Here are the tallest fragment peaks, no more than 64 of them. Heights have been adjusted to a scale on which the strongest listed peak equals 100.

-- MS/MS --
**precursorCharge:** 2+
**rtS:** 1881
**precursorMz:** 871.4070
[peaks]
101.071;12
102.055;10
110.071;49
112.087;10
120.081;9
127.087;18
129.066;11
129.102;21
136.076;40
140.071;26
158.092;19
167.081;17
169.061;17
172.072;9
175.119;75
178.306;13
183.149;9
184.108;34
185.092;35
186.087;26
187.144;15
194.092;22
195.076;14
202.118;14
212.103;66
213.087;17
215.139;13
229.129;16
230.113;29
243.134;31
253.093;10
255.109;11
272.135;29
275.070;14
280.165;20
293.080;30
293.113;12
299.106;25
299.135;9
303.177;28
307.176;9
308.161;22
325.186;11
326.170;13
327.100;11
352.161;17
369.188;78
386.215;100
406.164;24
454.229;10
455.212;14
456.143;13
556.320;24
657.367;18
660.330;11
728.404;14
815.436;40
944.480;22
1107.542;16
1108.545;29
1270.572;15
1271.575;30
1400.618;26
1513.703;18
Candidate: QTLEM(diox)YESATGIPNR, 0.90
Mods: dioxidation on M5; Precursor mass error: +0.3 ppm; Observed mass: 1740.799 Da; Order taken from the database: Q1-T2, L3-E4, G11-I12, P13-N14
Ions assigned:
175.119	y1
386.215	y3
556.320	y5
657.367	y6
728.404	y7
815.436	y8
944.480	y9
1107.542	y10
1270.572	y11
230.113	b2
158.092	y1-NH3
272.135	y2-NH3
369.188	y3-NH3
212.103	b2-H2O
213.087	b2-NH3
325.186	b3-H2O
326.170	b3-NH3
454.229	b4-H2O
455.212	b4-NH3
101.071	a1
202.118	a2
187.144	TL-CO internal
215.139	TL internal
243.134	LE internal
275.070	EM(diox)-H2O internal
293.080	EM(diox) internal
293.113	YE internal
299.106	M(diox)Y-CO internal
327.100	M(diox)Y internal
406.164	LEM(diox) internal
456.143	EM(diox)Y internal
102.055	E immonium
112.087	R-NH3 immonium
136.076	Y immonium

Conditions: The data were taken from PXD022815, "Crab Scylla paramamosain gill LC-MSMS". The sample is from Scylla paramamosain. The digesting enzyme was trypsin. The fragmentation method was HCD, and the measurements were made on Orbitrap Fusion Lumos.